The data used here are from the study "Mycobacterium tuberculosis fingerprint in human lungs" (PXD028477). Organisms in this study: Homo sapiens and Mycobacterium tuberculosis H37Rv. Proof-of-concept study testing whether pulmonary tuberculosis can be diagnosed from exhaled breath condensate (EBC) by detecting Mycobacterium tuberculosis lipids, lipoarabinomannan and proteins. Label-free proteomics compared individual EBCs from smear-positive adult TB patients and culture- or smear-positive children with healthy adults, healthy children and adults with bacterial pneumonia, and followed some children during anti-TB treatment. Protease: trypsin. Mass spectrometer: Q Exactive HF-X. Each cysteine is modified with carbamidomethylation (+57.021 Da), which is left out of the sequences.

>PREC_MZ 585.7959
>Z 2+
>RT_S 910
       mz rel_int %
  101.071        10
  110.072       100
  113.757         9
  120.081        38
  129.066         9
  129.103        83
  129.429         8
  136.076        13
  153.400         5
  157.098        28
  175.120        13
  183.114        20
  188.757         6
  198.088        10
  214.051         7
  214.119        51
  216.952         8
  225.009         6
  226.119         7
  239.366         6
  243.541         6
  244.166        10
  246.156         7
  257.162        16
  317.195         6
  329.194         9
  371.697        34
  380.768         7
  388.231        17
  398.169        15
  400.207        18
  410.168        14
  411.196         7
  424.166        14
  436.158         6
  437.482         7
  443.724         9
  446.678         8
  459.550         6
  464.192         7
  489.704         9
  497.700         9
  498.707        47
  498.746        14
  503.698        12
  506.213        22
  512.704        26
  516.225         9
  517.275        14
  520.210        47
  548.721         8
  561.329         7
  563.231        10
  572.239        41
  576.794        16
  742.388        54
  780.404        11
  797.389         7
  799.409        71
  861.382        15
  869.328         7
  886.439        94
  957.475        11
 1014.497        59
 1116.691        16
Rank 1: GVGASGPQEAAAR
ID confidence: firm, 99%
Modified residues: none | Chemical formula: C47H79N17O18 | Monoisotopic mass: 1169.5789 Da | Matched intensity: 49% | Cleavages seen: 10 of 12 | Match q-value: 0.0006 | Protein's organism: Mycobacterium tuberculosis | Order taken from the database: G1-V2, P7-Q8
Explained peaks: immonium Q 101.071, int. GA 129.066, a2 129.103, b2 157.098, y1 175.120, b3 214.119, int. PQ 226.119, y2 246.156, y3 317.195, y7^2+ 371.697, y4 388.231, y8^2+ 400.207, b6-H2O 411.196, y9^2+ 443.724, y11-H2O^2+ 498.746, y5 517.275, parent-H2O^2+ 576.794, y7 742.388, y8 799.409, y9 886.439, y10 957.475, y11 1014.497